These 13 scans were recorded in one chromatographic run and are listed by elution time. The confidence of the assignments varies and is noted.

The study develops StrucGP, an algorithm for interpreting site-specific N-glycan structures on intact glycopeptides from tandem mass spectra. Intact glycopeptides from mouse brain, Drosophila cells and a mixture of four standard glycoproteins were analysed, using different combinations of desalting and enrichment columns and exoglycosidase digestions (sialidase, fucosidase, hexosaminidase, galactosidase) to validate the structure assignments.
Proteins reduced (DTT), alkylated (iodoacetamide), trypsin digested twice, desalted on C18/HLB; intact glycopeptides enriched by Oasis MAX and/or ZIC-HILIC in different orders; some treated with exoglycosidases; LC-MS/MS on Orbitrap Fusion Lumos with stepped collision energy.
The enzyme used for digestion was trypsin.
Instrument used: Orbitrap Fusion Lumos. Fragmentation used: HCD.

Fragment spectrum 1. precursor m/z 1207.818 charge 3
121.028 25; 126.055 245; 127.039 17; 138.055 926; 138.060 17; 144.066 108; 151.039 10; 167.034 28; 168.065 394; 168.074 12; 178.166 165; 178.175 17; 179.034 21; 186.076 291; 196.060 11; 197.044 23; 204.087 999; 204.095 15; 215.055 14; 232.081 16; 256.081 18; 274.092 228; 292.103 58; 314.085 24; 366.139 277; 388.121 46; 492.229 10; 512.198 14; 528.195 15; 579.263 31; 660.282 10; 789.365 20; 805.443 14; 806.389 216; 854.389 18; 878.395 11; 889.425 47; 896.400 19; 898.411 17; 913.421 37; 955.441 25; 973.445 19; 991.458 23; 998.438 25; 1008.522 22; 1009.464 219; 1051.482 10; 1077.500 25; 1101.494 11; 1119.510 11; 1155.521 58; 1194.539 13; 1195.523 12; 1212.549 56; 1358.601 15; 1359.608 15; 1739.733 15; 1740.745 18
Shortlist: {"NISSEEK plus an N-glycan near 2815 Da; its composition is open": "90%"}
Neutral mass: 3620.432 Da
Annotated peaks:
- 138.055: HexNAc fragment
- 144.066: HexNAc fragment
- 168.065: HexNAc-2H2O
- 186.076: HexNAc-H2O
- 204.087: HexNAc
- 274.092: NeuAc-H2O
- 292.103: NeuAc
- 366.139: HexHexNAc
- 492.229: y4
- 512.198: HexHexNAcFuc
- 528.195: Hex2HexNAc
- 579.263: y5
- 660.282: b6
- 806.389: Y0
- 1009.464: Y1
- 1155.521: Y1+Fuc
- 1212.549: Y2
- 1358.601: Y2+Fuc
- 1359.608: Y2+Fuc 13C

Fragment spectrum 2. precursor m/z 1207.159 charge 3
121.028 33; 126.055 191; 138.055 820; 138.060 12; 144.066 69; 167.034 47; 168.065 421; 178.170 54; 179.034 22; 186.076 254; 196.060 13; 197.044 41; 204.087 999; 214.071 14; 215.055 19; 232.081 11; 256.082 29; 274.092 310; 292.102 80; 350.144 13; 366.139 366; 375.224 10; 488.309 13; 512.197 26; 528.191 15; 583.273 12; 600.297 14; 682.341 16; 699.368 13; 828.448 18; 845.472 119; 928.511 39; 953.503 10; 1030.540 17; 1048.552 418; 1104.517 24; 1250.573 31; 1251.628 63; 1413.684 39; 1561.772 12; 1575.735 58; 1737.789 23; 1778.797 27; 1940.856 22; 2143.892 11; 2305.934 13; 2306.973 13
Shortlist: {"ANATIEVK plus an N-glycan near 2774 Da; its composition is open": "90%"}
Neutral mass: 3618.455 Da
Annotated peaks:
- 138.055: HexNAc fragment
- 144.066: HexNAc fragment
- 168.065: HexNAc-2H2O
- 186.076: HexNAc-H2O
- 204.087: HexNAc
- 274.092: NeuAc-H2O
- 292.102: NeuAc
- 366.139: HexHexNAc
- 375.224: y3
- 488.309: y4
- 512.197: HexHexNAcFuc
- 528.191: Hex2HexNAc
- 583.273: b6-NH3
- 600.297: b6
- 682.341: b7-NH3
- 699.368: b7
- 845.472: Y0
- 1048.552: Y1
- 1251.628: Y2
- 1413.684: Y3
- 1575.735: Y4
- 1737.789: Y5

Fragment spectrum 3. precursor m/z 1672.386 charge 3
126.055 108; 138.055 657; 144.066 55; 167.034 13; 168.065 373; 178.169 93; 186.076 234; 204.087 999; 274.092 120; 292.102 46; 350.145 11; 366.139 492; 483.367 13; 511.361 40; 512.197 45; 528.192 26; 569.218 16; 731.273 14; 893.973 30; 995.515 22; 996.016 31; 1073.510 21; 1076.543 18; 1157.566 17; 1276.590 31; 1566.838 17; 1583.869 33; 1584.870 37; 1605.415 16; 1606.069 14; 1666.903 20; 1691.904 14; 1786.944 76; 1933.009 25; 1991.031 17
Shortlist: unknown
Neutral mass: 5014.136 Da

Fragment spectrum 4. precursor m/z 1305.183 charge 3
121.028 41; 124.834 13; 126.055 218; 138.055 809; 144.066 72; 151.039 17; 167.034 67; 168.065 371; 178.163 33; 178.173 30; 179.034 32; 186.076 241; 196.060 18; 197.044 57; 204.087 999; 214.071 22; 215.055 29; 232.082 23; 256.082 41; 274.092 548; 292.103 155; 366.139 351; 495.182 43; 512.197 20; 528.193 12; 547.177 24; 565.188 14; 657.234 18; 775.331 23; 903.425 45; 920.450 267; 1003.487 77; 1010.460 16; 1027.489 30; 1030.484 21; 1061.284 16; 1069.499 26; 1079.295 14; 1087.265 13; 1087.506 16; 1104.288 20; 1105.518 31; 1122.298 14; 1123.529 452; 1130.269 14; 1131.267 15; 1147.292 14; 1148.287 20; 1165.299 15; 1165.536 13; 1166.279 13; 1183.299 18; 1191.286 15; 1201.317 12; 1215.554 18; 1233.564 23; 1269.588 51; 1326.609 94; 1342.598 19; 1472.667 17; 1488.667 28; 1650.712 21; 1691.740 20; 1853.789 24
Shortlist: unidentified
Neutral mass: 3912.527 Da

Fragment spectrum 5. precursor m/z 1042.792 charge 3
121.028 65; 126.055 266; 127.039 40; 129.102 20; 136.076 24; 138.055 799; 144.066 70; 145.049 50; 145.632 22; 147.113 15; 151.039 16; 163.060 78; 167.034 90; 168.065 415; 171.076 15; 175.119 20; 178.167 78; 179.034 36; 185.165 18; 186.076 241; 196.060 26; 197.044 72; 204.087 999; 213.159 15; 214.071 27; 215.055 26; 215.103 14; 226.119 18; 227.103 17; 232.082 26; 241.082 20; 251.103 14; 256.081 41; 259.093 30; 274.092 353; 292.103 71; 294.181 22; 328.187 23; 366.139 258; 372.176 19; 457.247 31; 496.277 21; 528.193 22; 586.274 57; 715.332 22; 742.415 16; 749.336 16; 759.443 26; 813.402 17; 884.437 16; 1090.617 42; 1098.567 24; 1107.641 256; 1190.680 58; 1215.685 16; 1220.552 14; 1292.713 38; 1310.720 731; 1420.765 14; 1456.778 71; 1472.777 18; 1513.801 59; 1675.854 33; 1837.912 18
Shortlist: {"VLTLAN[+2018.7084]FTTK": "90%"}
Calculated monoisotopic mass: 3125.3419 Da | From protein: Thy-1 membrane glycoprotein (Thy1, P01831) | Neutral mass: 3125.354 Da
Annotated peaks:
- 129.102: y1-H2O
- 138.055: HexNAc fragment
- 144.066: HexNAc fragment
- 147.113: y1
- 168.065: HexNAc-2H2O
- 185.165: a2
- 186.076: HexNAc-H2O
- 204.087: HexNAc
- 213.159: b2
- 274.092: NeuAc-H2O
- 292.103: NeuAc
- 366.139: HexHexNAc
- 496.277: y4
- 528.193: Hex2HexNAc
- 742.415: b7-NH3
- 759.443: b7
- 1107.641: Y0
- 1310.720: Y1
- 1456.778: Y1+Fuc
- 1513.801: Y2
- 1675.854: Y3
- 1837.912: Y4

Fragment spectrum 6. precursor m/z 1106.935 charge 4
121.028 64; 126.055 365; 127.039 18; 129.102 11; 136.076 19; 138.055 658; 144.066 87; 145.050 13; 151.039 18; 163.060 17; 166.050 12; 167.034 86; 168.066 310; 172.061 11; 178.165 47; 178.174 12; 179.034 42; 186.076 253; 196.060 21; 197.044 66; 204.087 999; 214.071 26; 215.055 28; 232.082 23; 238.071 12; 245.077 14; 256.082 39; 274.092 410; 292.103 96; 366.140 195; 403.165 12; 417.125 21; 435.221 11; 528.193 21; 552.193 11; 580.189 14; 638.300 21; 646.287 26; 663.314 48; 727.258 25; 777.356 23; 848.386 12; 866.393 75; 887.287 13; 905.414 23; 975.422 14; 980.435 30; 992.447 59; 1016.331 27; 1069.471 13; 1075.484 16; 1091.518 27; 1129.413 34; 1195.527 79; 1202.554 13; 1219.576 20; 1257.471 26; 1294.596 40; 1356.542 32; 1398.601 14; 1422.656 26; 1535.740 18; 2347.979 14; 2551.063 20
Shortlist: {"DEGDYFC[+57.0215]ELQVSGANPMSSN[+2075.7299]K with an M+1 precursor": "90%"}
Calculated monoisotopic mass: 4422.7031 Da | From protein: Thy-1 membrane glycoprotein (Thy1, P01831) | Neutral mass: 4423.711 Da (M+1 peak)
Annotated peaks:
- 129.102: y1-H2O
- 136.076: Y immonium
- 138.055: HexNAc fragment
- 144.066: HexNAc fragment
- 168.066: HexNAc-2H2O
- 186.076: HexNAc-H2O
- 204.087: HexNAc
- 245.077: b2
- 274.092: NeuAc-H2O
- 292.103: NeuAc
- 366.140: HexHexNAc
- 403.165: internal C[+57.0215]EL
- 417.125: b4
- 435.221: y4
- 528.193: Hex2HexNAc
- 552.193: a5
- 580.189: b5
- 646.287: y6-NH3
- 663.314: y6
- 727.258: b6
- 777.356: y7
- 848.386: y8
- 887.287: b7
- 905.414: y9
- 975.422: y10-NH3
- 992.447: y10
- 1016.331: b8
- 1091.518: y11
- 1129.413: b9
- 1202.554: y12-NH3
- 1219.576: y12
- 1257.471: b10
- 1356.542: b11
- 2347.979: Y0
- 2551.063: Y1

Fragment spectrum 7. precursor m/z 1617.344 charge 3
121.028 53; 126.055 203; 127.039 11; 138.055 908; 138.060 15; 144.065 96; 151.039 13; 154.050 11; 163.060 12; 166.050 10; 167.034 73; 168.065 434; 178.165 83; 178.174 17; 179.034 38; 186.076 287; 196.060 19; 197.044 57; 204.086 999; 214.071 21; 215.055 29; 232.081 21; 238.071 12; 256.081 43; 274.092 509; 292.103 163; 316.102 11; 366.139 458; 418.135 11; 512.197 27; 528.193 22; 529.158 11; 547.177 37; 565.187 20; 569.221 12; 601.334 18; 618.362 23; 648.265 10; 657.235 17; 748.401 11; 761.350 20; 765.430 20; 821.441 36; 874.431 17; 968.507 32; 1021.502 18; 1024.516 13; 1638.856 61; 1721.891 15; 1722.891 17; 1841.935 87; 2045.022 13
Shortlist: {"MTQESALIFPFLN[+3210.1373]K with an M+1 precursor": "90%"}
Calculated monoisotopic mass: 4847.9861 Da | Neutral mass: 4849.010 Da (M+1 peak)
Annotated peaks:
- 138.055: HexNAc fragment
- 144.065: HexNAc fragment
- 168.065: HexNAc-2H2O
- 186.076: HexNAc-H2O
- 204.086: HexNAc
- 274.092: NeuAc-H2O
- 292.103: NeuAc
- 366.139: HexHexNAc
- 512.197: HexHexNAcFuc
- 528.193: Hex2HexNAc
- 601.334: y5-NH3
- 618.362: y5
- 648.265: b6
- 657.235: HexHexNAcNeuAc
- 748.401: y6-NH3
- 761.350: b7
- 765.430: y6
- 874.431: b8
- 1021.502: b9
- 1638.856: Y0
- 1841.935: Y1
- 2045.022: Y2

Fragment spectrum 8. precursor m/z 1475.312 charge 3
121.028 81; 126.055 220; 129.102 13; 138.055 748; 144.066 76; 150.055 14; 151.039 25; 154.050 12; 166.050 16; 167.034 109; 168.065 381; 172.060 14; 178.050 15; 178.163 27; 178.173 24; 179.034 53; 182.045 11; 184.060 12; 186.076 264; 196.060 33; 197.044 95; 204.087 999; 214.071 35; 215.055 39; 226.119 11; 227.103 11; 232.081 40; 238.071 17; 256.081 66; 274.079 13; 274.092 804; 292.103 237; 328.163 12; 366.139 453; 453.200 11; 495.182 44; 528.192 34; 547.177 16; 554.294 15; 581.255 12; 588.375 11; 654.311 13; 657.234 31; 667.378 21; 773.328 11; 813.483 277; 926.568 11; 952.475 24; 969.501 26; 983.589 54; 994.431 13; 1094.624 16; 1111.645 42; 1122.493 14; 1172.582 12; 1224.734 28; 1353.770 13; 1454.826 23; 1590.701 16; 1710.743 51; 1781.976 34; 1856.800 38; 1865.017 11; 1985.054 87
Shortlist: {"NNVTEIQGIPGAASGLIK plus an N-glycan near 2642 Da; its composition is open": "90%"}
Neutral mass: 4422.914 Da
Annotated peaks:
- 129.102: y1-H2O
- 138.055: HexNAc fragment
- 144.066: HexNAc fragment
- 168.065: HexNAc-2H2O
- 186.076: HexNAc-H2O
- 204.087: HexNAc
- 226.119: internal PGA
- 274.092: NeuAc-H2O
- 292.103: NeuAc
- 328.163: b3
- 366.139: HexHexNAc
- 528.192: Hex2HexNAc
- 588.375: y6
- 654.311: b6-NH3
- 657.234: HexHexNAcNeuAc
- 813.483: y9
- 926.568: y10
- 952.475: b9-NH3
- 969.501: b9
- 983.589: y11
- 1094.624: y12-NH3
- 1111.645: y12
- 1224.734: y13
- 1353.770: y14
- 1454.826: y15
- 1781.976: Y0
- 1985.054: Y1

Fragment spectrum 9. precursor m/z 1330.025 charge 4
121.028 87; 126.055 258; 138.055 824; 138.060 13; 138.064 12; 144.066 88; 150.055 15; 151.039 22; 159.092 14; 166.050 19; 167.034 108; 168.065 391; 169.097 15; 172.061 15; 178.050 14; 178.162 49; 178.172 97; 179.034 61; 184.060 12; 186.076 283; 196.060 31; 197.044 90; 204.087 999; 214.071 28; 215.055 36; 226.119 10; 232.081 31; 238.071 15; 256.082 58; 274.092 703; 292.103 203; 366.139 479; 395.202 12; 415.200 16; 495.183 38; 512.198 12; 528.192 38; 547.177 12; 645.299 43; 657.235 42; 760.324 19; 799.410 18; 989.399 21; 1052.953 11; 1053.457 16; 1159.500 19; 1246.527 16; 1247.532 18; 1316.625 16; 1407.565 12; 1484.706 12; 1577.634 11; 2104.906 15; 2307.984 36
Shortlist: {"LDWLGN[+3210.1373]C[+57.0215]SGLNDDSYGYR with an M+2 precursor": "90%"}
Calculated monoisotopic mass: 5314.0330 Da | From protein: Sodium/potassium-transporting ATPase subunit beta-1 (Atp1b1, P14094) | Neutral mass: 5316.071 Da (M+2 peak)
Annotated peaks:
- 138.055: HexNAc fragment
- 144.066: HexNAc fragment
- 159.092: W immonium
- 168.065: HexNAc-2H2O
- 186.076: HexNAc-H2O
- 204.087: HexNAc
- 274.092: NeuAc-H2O
- 292.103: NeuAc
- 366.139: HexHexNAc
- 395.202: y3
- 415.200: b3
- 512.198: HexHexNAcFuc
- 528.192: Hex2HexNAc
- 645.299: y5
- 657.235: HexHexNAcNeuAc
- 760.324: y6
- 989.399: y8
- 1052.953: Y0++
- 1053.457: Y0++ 13C
- 1159.500: y10
- 1246.527: y11
- 1247.532: y11 13C
- 1577.634: y14
- 2104.906: Y0
- 2307.984: Y1

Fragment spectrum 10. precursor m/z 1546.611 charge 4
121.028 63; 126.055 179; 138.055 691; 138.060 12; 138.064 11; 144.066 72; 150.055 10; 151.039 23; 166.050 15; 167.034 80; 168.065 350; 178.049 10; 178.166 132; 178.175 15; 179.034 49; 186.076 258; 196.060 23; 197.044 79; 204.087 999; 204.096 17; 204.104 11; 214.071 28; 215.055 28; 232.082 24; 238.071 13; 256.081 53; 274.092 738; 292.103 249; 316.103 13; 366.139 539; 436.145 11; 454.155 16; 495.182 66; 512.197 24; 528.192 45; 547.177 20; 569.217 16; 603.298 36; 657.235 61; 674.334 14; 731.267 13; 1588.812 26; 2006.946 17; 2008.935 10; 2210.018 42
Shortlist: no reliable match
Neutral mass: 6182.415 Da

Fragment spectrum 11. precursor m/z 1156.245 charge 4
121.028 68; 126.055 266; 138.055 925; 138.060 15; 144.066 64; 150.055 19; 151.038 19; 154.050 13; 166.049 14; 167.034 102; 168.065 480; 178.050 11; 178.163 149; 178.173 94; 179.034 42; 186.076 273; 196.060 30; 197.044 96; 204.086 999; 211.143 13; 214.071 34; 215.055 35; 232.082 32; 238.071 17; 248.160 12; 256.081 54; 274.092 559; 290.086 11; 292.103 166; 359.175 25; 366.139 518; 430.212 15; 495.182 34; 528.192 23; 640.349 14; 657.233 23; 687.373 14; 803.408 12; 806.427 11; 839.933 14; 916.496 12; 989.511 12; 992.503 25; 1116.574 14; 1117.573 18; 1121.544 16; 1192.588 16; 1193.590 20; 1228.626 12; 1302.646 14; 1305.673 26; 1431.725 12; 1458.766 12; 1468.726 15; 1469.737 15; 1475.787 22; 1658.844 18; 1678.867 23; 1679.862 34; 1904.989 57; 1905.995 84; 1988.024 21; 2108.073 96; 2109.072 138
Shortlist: {"LMNAPLYLAEWQNITK, glycosylated (about 2717 Da of glycan, composition uncertain)": "90%"}
Neutral mass: 4620.951 Da
Annotated peaks:
- 138.055: HexNAc fragment
- 144.066: HexNAc fragment
- 168.065: HexNAc-2H2O
- 186.076: HexNAc-H2O
- 204.086: HexNAc
- 211.143: internal PL
- 248.160: y2
- 274.092: NeuAc-H2O
- 292.103: NeuAc
- 359.175: b3
- 366.139: HexHexNAc
- 430.212: b4
- 528.192: Hex2HexNAc
- 640.349: b6
- 657.233: HexHexNAcNeuAc
- 687.373: internal PLYLAE
- 803.408: b7
- 916.496: b8
- 989.511: y8
- 1116.574: b10
- 1117.573: b10 13C
- 1302.646: b11
- 1458.766: y12-NH3
- 1475.787: y12
- 1904.989: Y0
- 1905.995: Y0 13C
- 2108.073: Y1
- 2109.072: Y1 13C

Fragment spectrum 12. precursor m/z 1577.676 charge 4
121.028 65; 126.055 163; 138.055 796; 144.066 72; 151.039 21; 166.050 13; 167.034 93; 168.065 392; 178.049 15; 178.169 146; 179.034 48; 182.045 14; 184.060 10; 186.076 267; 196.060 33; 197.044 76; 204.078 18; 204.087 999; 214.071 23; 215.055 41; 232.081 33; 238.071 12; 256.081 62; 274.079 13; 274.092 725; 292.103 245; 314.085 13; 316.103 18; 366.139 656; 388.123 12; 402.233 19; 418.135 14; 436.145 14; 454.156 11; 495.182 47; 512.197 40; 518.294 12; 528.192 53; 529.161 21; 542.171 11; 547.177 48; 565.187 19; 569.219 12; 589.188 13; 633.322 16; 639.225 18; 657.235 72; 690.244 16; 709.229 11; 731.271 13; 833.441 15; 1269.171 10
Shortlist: unknown
Neutral mass: 6306.675 Da

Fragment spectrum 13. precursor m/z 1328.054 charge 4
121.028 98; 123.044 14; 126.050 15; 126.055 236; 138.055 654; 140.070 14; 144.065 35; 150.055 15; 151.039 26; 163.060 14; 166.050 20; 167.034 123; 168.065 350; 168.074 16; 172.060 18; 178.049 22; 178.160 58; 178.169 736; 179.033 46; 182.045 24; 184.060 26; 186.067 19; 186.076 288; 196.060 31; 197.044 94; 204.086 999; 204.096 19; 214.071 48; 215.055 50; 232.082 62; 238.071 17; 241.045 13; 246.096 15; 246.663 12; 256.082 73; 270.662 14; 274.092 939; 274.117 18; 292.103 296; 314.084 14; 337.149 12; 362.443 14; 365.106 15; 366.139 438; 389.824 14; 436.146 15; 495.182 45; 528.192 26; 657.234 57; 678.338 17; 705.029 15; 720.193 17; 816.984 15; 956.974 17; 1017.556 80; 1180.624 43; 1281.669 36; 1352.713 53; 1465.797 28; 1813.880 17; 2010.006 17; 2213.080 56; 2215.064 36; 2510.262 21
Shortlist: {"EENATIATYPEFGVLDLK with an N-glycan of about 3298 Da, composition not settled, taking the precursor as the M+1 isotope peak": "90%"}
Neutral mass: 5308.187 Da
Annotated peaks:
- 138.055: HexNAc fragment
- 144.065: HexNAc fragment
- 168.065: HexNAc-2H2O
- 186.076: HexNAc-H2O
- 204.086: HexNAc
- 274.092: NeuAc-H2O
- 292.103: NeuAc
- 366.139: HexHexNAc
- 528.192: Hex2HexNAc
- 657.234: HexHexNAcNeuAc
- 1017.556: y9
- 1180.624: y10
- 1281.669: y11
- 1352.713: y12
- 1465.797: y13
- 2010.006: Y0
- 2213.080: Y1